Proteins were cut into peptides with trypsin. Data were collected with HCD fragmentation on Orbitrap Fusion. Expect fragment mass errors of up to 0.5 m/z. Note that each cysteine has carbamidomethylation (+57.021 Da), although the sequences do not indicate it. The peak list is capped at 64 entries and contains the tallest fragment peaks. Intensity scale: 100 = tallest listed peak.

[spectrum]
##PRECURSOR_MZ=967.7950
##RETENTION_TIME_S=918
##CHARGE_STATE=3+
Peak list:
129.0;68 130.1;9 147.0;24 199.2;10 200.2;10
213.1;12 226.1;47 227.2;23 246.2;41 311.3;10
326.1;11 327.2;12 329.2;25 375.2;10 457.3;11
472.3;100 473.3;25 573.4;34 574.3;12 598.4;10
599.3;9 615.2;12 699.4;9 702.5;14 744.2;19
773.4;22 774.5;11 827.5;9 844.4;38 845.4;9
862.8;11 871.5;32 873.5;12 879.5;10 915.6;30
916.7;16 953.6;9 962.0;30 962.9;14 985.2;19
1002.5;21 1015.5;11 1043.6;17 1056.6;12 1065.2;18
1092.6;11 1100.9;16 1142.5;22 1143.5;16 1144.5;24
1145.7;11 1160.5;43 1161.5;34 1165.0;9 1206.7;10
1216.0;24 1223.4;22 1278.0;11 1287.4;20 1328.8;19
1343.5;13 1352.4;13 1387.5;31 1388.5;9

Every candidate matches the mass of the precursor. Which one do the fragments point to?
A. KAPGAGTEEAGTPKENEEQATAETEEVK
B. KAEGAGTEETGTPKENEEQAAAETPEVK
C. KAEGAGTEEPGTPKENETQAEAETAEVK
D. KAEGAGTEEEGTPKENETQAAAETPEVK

(D)

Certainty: firm
Fragment matches:
472.3 → y4
1160.5 → b12
246.2 → y2
844.4 → y8
573.4 → y5
1161.5 → b12 iso1
871.5 → y16(2+)
1387.5 → y13 or y27(2+)
915.6 → y9
962.0 → prec-18(3+)
473.3 → y4 iso1
329.2 → b3
1216.0 → b24(2+)
1144.5 → y11 or y21(2+)
147.0 → y1
1223.4 → y23(2+)
773.4 → y7
1142.5 → b12-18
1002.5 → b10
1287.4 → y25(2+)
1328.8 → b26(2+)
985.2 → b19-18(2+)
1065.2 → b21(2+)
1043.6 → y10
1143.5 → b12-18 iso1
916.7 → y9 iso1
702.5 → y6
615.2 → b7 or y17(3+)
574.3 → y5 iso1
873.5 → b9
457.3 → b5
774.5 → y7 iso1
1206.7 → b24-18(2+)
879.5 → b17(2+)
598.4 → b7-17
375.2 → y3
1165.0 → b23(2+)